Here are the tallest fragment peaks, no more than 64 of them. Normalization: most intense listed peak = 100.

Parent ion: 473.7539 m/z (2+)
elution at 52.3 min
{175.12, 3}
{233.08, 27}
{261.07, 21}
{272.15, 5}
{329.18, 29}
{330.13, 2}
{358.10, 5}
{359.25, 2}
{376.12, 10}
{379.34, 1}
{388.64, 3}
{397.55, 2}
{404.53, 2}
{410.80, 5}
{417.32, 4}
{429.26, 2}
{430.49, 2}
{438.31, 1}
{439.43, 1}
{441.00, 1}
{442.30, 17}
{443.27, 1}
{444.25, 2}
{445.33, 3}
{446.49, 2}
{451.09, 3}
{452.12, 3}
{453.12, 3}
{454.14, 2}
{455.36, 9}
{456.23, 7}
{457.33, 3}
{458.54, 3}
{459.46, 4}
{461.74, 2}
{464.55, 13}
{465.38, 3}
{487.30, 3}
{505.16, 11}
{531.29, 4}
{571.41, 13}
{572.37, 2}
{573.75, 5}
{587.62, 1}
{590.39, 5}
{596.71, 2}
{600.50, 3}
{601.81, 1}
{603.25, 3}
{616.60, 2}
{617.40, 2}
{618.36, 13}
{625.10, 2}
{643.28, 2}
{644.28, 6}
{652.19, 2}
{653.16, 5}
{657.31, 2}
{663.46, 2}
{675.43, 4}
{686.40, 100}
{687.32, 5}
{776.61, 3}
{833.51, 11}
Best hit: LFDELGPR
Conf.: 50%
Runners-up: LFDEIGPR - 50%
Leucine and isoleucine cannot be told apart here.
Neutral mass: 945.493 Da
Peak identities (first sequence):
686.40 y6
329.18 y3
233.08 a2
261.07 b2
442.30 y4
571.41 y5
618.36 b5
464.55 prec-18^2
833.51 y7
505.16 b4
376.12 b3
687.32 y6 13C
358.10 b3-18
272.15 y2
675.43 b6
487.30 b4-18
175.12 y1
572.37 y5 13C
443.27 y4 13C

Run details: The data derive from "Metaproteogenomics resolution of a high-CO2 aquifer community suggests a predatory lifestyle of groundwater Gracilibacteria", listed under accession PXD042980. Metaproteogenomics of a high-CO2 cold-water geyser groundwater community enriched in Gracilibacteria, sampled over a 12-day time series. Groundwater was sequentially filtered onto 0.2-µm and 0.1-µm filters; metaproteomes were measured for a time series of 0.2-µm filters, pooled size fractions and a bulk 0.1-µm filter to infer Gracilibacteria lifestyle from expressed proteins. Sample details: organism: groundwater microbial community; material: filtered groundwater biomass; setting: high-CO2 cold-water geyser groundwater; extract: SDS protein extract, in-gel tryptic digest. The proteins had been digested by trypsin. Instrument used: LTQ Orbitrap Elite. Fragmentation used: CID. Fragments were measured at unit resolution, so match them within 0.5 m/z.